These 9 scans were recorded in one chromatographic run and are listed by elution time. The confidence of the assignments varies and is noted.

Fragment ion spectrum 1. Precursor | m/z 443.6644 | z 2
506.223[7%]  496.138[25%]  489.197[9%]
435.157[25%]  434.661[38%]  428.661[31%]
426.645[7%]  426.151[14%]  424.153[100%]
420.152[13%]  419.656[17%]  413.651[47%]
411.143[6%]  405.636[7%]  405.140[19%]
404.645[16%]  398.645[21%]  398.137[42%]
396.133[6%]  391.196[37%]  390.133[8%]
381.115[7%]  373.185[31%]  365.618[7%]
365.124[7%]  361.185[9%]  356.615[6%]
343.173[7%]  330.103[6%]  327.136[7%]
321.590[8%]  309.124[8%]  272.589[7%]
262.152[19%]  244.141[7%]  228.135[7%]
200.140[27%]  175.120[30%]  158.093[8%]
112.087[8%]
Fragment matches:
y1 +R: 175.120
y2 +S: 262.152
y3 +E: 391.196
y4 +D: 506.223
y5(2+) +D(+37.95): 330.103
b2 +NL: 228.135
b3 +D(+37.95): 381.115
b4 +D: 496.138
y1-17: 158.093
y2-18: 244.141
y3-18: 373.185
y4-17: 489.197
y5-17(2+): 321.590
a2: 200.140
precursor-18(2+): 434.661
precursor-17(2+): 435.157
immonium R-17: 112.087
Putative peptide: NLDDESR and a calcium ion in place of two protons (+37.947 Da), position not fixed by the fragments
Assignment confidence: 90%

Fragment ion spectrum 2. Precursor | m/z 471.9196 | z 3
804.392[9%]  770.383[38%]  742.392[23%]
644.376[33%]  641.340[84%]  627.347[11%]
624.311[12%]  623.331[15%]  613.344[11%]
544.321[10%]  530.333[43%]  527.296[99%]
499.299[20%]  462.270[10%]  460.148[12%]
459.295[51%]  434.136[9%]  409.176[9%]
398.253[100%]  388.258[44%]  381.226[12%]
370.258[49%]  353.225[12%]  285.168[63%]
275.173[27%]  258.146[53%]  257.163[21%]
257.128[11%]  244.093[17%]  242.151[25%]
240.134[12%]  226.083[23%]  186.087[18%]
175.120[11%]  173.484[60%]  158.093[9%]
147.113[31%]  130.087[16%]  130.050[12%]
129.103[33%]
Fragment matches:
y1 +K: 147.113
y2 +Q: 275.173
y3 +L: 388.258
y4 +A: 459.295
y5 +A: 530.333
y6 +N: 644.376
b2 +RQ: 285.168
b3 +L: 398.253
b4 +E: 527.296
b5 +N: 641.340
b6 +E: 770.383
y1-18: 129.103
y1-17: 130.087
y2-18: 257.163
y2-17: 258.146
y6-17: 627.347
b3-17: 381.226
b5-18: 623.331
b5-17: 624.311
a3: 370.258
a4: 499.299
a5: 613.344
a6: 742.392
int NA-28: 158.093
int NA: 186.087
int EN-18: 226.083
int QL: 242.151
int EN: 244.093
int NAA: 257.128
Putative peptide: RQLENENAALQK
Assignment confidence: 99%

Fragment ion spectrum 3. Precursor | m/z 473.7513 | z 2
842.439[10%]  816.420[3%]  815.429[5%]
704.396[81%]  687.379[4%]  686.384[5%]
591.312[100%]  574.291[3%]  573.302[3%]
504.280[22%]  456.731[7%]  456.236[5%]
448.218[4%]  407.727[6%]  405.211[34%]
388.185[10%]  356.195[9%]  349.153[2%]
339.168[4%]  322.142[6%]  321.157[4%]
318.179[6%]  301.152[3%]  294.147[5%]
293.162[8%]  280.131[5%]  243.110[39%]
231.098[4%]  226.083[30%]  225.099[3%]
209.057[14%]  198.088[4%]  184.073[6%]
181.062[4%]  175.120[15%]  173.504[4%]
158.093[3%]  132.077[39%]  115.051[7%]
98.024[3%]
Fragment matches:
y1 +R: 175.120
y2 +E(+14.02): 318.179
y3 +S: 405.211
y4 +V: 504.280
y5 +S: 591.312
y6 +L: 704.396
b2 +NQ: 243.110
b3 +L: 356.195
y1-17: 158.093
y2-17: 301.152
y3-17: 388.185
y5-18: 573.302
y5-17: 574.291
y6-18: 686.384
y7-17: 815.429
y7-18(2+): 407.727
b2-18: 225.099
b2-17: 226.083
b3-17: 339.168
int SE(+14.02): 231.098
Putative peptide: NQLSVSE(+14.02)R
Assignment confidence: 90%

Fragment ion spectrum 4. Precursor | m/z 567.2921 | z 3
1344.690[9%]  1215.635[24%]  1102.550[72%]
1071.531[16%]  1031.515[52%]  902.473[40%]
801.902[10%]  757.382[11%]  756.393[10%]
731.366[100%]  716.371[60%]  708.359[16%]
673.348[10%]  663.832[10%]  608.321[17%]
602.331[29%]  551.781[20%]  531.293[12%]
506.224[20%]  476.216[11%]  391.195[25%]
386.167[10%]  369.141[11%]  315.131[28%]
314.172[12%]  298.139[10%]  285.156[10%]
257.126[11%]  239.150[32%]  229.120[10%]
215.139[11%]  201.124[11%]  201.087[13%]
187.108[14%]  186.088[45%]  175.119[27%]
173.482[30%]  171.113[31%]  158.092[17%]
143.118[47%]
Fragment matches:
y1 +R: 175.119
y4 +NLE: 531.293
y5 +A: 602.331
y6 +N: 716.371
y7 +K(+58.01): 902.473
y8 +E: 1031.515
y9 +A: 1102.550
y9(2+): 551.781
y10 +L: 1215.635
y10(2+): 608.321
y11 +E: 1344.690
y12(2+) +A: 708.359
b2 +VA: 171.113
b3 +N: 285.156
y1-17: 158.092
y11-18(2+): 663.832
a2: 143.118
int AN: 186.088
int AE: 201.087
int ANA: 257.126
int AEL: 314.172
int NAE: 315.131
int ANAE: 386.167
Putative peptide: VANAELAEK(+58.01)NANLER
Assignment confidence: 75%

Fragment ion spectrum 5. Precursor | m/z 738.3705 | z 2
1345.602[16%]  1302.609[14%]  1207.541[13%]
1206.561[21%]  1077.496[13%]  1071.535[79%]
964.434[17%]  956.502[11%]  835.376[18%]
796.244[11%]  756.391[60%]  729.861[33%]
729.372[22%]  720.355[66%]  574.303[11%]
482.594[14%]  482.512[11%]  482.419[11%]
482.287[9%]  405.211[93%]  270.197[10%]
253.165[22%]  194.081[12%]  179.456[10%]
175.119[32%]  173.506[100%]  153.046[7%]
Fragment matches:
y1 +R: 175.119
y3 +SE(+14.02): 405.211
y6 +SLD: 720.355
y7 +D: 835.376
y8 +E: 964.434
y9 +L: 1077.496
y10 +E: 1206.561
b2 +IR: 270.197
b6: 756.391
b8 +SL: 956.502
b9 +D: 1071.535
y11-17: 1345.602
b2-17: 253.165
precursor-18(2+): 729.372
precursor-17(2+): 729.861
Putative peptide: IRELEDSLDSE(+14.02)R
Assignment confidence: 90%

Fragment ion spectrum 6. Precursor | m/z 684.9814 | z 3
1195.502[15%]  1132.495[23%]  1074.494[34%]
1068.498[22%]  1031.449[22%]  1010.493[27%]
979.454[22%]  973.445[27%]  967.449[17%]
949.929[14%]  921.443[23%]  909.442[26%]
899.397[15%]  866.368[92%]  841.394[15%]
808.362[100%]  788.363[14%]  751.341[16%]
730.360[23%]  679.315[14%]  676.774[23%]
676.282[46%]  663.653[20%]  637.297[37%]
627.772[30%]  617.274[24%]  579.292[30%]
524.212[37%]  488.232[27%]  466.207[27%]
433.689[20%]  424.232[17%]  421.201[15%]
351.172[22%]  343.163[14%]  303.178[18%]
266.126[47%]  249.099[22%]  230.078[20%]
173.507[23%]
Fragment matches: no ion series assigned
Putative peptide: no reliable match

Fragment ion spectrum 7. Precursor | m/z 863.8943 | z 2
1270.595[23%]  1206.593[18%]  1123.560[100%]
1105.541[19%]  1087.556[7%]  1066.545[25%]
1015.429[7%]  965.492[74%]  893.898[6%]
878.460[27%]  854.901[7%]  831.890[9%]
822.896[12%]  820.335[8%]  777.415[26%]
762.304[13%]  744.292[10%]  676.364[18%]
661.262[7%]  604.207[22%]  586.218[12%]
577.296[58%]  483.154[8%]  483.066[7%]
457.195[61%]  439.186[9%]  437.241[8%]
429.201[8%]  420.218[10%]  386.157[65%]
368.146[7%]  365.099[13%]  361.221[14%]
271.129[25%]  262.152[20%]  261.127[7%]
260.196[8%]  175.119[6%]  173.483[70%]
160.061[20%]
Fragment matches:
y1 +R: 175.119
y2 +S: 262.152
y3 +V: 361.221
y5 +SE: 577.296
y6 +V: 676.364
y7 +T: 777.415
y8 +T: 878.460
y9 +S: 965.492
y10 +T: 1066.545
y11 +G: 1123.560
y12 +M(+15.99): 1270.595
b2 +(+27.99)-LE: 271.129
b3 +D: 386.157
b4 +A: 457.195
b7 +M(+15.99)GT: 762.304
y11-18: 1105.541
y12-64: 1206.593
b3-18: 368.146
b4-18: 439.186
b5-18: 586.218
b7-18: 744.292
a4: 429.201
Putative peptide: (+27.99)-LEDAM(+15.99)GTSTTVSEVSR
Assignment confidence: 85%

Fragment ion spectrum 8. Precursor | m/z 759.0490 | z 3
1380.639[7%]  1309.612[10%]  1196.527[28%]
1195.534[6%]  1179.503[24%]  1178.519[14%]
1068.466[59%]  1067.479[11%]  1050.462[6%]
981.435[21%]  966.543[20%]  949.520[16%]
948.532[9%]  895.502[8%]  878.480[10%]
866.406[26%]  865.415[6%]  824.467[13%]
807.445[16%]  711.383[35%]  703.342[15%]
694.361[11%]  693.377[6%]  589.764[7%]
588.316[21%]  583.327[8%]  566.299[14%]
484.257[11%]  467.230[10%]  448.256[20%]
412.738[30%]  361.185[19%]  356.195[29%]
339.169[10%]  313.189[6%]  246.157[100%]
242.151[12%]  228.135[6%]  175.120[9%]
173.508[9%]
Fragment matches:
y1 +R: 175.120
y2 +A: 246.157
y3 +N(+0.98): 361.185
y5 +NL: 588.316
y6 +D: 703.342
y7 +Y: 866.406
y8 +D: 981.435
y9 +S: 1068.466
y10 +Q: 1196.527
y11 +I: 1309.612
y12 +A: 1380.639
b3 +QNL: 356.195
b4 +Q: 484.257
b5 +V: 583.327
b6 +Q: 711.383
b7 +L: 824.467
b8 +A: 895.502
b9 +A: 966.543
y9-18: 1050.462
y10-18: 1178.519
y10-17: 1179.503
y10-18(2+): 589.764
b3-17: 339.169
b4-17: 467.230
b5-17: 566.299
b6-18: 693.377
b6-17: 694.361
b7-17: 807.445
b8-17: 878.480
b9-18: 948.532
b9-17: 949.520
int NL: 228.135
int LQ: 242.151
int QLA: 313.189
Putative peptide: QNLQVQLAAIQSDYDNLN(+0.98)AR
Assignment confidence: 98%

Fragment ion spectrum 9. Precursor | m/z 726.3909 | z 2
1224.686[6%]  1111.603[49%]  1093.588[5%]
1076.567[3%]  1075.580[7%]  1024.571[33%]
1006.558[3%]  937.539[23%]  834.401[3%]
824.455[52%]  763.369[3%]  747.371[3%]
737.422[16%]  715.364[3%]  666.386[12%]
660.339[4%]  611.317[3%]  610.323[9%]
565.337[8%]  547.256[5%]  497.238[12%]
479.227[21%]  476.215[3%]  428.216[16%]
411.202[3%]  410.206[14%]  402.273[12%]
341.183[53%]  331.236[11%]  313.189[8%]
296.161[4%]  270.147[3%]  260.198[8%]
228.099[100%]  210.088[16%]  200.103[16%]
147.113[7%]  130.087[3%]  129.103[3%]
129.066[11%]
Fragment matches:
y1 +K: 147.113
y2 +L: 260.198
y3 +A: 331.236
y4 +A: 402.273
y5 +Y: 565.337
y6 +T: 666.386
y7 +A: 737.422
y8 +S: 824.455
y9 +L: 937.539
y10 +S: 1024.571
y11 +S: 1111.603
y12 +L: 1224.686
b2 +(+27.99)-AQ: 228.099
b3 +L: 341.183
b4 +S: 428.216
b7 +SLS: 715.364
y1-18: 129.103
y1-17: 130.087
y10-18: 1006.558
y11-18: 1093.588
b2-18: 210.088
b4-18: 410.206
b5-18: 497.238
b6-18: 610.323
a2: 200.103
a3: 313.189
Putative peptide: (+27.99)-AQLSSLSATYAALK
Assignment confidence: 90%

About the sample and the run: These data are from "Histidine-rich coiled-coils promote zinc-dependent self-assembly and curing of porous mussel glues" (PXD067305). organism=Mytilus edulis. The study examines a histidine-rich mussel foot protein (mefp-12) and its role in zinc-dependent assembly and curing of mussel adhesive plaques. Gel bands of mussel glue proteins were analysed by proteomics to identify proteins. The digesting enzyme was trypsin. The mass spectrometer used for acquisition was Orbitrap Fusion.